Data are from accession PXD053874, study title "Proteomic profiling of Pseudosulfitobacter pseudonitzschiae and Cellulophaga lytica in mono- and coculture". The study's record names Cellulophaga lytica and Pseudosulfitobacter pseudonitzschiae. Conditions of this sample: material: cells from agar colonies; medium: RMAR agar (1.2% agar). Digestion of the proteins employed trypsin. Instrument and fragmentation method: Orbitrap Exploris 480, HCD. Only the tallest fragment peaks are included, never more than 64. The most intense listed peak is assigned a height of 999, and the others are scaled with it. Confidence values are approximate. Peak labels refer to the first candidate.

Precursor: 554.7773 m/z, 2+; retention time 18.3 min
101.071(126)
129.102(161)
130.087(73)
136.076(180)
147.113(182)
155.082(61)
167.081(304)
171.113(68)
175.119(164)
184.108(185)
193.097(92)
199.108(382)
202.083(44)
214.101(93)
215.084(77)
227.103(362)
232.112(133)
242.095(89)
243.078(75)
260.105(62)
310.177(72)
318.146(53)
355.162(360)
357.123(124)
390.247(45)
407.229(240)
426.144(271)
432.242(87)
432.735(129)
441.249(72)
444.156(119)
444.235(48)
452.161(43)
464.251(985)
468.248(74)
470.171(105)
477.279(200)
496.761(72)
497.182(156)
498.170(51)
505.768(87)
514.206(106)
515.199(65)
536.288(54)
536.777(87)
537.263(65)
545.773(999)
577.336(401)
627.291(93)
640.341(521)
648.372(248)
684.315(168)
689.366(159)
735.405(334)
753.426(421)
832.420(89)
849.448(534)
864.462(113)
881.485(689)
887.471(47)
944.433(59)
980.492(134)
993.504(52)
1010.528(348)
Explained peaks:
a1	101.071
y1-H2O	129.102
y1-NH3	130.087
Y immonium	136.076
y1	147.113
internal GP	155.082
internal IG	171.113
internal NS	202.083
a2	232.112
b2-H2O	242.095
b2-NH3	243.078
b2	260.105
y2	310.177
internal GPY	318.146
b3-NH3	357.123
y3	407.229
b4-NH3	444.156
y4	464.251
b5-H2O	514.206
precursor-H2O++	545.773
y5	577.336
b6-H2O	627.291
y6	648.372
b7-H2O	684.315
y7	735.405
y8-NH3	832.420
y8	849.448
b9-H2O	944.433
y9	980.492
Peptide candidates:
1. QMNSAIGPYK: secure
Modifications: none | Chemical formula: C48H77N13O15S | Monoisotopic mass: 1107.5383 Da | Intensity explained: 50% | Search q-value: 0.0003 | Species: Cellulophaga lytica | Neutral mass: 1107.540 Da | Specificity: one end was not made by the enzyme | Residues the ladder does not order: none